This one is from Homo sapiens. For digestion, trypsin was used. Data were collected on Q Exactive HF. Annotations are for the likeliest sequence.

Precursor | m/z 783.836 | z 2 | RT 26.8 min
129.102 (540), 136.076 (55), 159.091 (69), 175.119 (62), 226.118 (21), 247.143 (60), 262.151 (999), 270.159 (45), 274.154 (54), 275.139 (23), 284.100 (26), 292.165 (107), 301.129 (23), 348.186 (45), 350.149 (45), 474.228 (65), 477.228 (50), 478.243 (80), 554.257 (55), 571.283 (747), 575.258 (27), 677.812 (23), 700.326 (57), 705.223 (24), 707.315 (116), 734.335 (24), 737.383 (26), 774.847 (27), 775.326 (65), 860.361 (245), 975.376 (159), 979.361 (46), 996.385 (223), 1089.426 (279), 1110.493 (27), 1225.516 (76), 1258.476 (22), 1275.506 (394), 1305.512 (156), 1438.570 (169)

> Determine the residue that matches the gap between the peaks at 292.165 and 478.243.
The step is 186.078; tryptophan (W) has residue mass 186.079 and matches it.

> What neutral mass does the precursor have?
With 1.00728 as the proton mass, (m/z − 1.00728) × 2 = 1565.657 Da.

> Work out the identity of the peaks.
y1 = 175.119, y2 = 262.151, y4 = 474.228, y5 = 571.283, y6 = 700.326, y7 = 860.361, y8 = 975.376, y9 = 1089.426, y10 = 1275.506, y11 = 1438.570, b2 = 292.165, b3 = 478.243, b5 = 707.315, b7 = 996.385, b10 = 1305.512, y5-NH3 = 554.257, y10-NH3 = 1258.476, b2-H2O = 274.154, b2-NH3 = 275.139, b4-NH3 = 575.258, b7-NH3 = 979.361, p-NH3 2+ = 775.326, int WN = 301.129, int YW = 350.149, imm Y = 136.076, imm W = 159.091

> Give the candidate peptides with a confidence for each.
KYWNDC(cam)EPPDSR
Confidence: high
Other possibilities: none
Likely interfering peptide: VNKDDEEFIESNK, 2+, precursor 783.87. Ions: y3 = 348.186, y4 = 477.228, y6 = 737.383, y9 = 1110.493, y10 = 1225.516